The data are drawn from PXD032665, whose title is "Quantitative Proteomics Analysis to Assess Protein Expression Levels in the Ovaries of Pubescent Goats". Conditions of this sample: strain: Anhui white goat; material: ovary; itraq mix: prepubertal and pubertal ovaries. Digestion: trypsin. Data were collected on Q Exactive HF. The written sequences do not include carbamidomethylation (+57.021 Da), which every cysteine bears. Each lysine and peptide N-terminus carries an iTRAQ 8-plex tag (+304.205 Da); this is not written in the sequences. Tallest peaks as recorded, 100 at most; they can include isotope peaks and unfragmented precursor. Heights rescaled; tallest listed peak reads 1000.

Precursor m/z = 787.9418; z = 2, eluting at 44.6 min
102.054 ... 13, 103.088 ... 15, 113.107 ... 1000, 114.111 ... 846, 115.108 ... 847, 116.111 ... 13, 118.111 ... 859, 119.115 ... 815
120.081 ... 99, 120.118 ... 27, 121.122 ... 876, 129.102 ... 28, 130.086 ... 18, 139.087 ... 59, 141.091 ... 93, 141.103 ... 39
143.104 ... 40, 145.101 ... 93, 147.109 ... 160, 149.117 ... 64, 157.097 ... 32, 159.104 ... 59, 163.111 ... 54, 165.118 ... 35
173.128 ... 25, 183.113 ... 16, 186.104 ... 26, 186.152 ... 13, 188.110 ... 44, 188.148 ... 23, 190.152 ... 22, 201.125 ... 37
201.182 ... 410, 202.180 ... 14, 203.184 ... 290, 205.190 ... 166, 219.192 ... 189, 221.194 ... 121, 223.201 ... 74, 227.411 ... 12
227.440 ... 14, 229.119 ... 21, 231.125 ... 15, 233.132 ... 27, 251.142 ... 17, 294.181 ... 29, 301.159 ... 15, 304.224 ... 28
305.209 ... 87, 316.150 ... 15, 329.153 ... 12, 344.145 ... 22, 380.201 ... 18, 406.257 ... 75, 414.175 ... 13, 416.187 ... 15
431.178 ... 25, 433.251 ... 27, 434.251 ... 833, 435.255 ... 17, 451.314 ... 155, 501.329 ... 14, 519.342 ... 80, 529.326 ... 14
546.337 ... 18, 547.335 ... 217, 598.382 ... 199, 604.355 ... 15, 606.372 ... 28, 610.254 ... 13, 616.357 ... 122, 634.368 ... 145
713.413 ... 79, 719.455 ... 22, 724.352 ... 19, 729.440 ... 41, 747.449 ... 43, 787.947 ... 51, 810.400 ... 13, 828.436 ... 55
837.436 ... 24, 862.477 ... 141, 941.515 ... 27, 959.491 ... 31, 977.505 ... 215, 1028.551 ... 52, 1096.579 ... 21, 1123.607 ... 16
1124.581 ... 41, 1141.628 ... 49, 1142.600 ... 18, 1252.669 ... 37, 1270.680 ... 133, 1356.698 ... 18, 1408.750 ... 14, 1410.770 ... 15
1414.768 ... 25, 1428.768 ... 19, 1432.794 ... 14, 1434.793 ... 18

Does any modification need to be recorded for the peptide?
No, none.

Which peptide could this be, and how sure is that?
EISLDDFK (99%)

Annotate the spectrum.
451.314 y1 | 598.382 y2 | 713.413 y3 | 828.436 y4 | 941.515 y5 | 1028.551 y6 | 1141.628 y7 | 434.251 b1 | 547.335 b2 | 634.368 b3 | 747.449 b4 | 862.477 b5 | 977.505 b6 | 1124.581 b7 | 529.326 b2-H2O | 616.357 b3-H2O | 729.440 b4-H2O | 959.491 b6-H2O | 406.257 a1 | 519.342 a2 | 606.372 a3 | 719.455 a4 | 1096.579 a7 | 787.947 parent 2+ | 229.119 internal-LD | 316.150 internal-SLD | 344.145 internal-LDD | 431.178 internal-SLDD | 102.054 immonium E | 305.209 intact tag | 113.107 reporter | 114.111 reporter | 115.108 reporter | 116.111 reporter | 118.111 reporter | 119.115 reporter | 120.118 reporter | 121.122 reporter | 435.255 b1 isotope

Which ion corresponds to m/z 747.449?
It is b4 at m/z 747.449: the first 4 residues (EISL), charge 1+.

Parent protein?
Thioredoxin-dependent peroxide reductase, mitochondrial (A0A8C2R6L9), residues 145 to 152 (other genes whose proteins hold it: 4).

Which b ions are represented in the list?
b1, b2, b3, b4, b5, b6 and b7.

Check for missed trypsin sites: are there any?
Missed sites: 0.